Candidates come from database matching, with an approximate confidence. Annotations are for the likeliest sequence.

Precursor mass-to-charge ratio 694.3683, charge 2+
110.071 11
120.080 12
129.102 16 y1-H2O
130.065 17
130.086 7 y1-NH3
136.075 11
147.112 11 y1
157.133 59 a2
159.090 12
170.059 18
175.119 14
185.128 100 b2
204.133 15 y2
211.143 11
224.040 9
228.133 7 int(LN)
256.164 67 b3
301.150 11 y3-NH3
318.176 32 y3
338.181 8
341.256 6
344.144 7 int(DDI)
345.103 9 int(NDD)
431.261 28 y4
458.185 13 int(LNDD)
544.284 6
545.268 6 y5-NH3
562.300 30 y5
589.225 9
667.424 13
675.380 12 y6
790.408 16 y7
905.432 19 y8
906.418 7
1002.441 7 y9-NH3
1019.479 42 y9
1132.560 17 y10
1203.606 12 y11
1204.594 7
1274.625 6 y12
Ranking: {"LAALNDDIMLNGK": "secure, 99%"}
Mods: none; Molecular formula: C59H102N16O20S; Mass error: +3.1 ppm; Intensity explained: 76%; Backbone bonds with an ion: 12 of 12; Precursor neutral mass: 1386.722 Da

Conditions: Proteolytic enzyme: trypsin. Instrument = Q Exactive HF.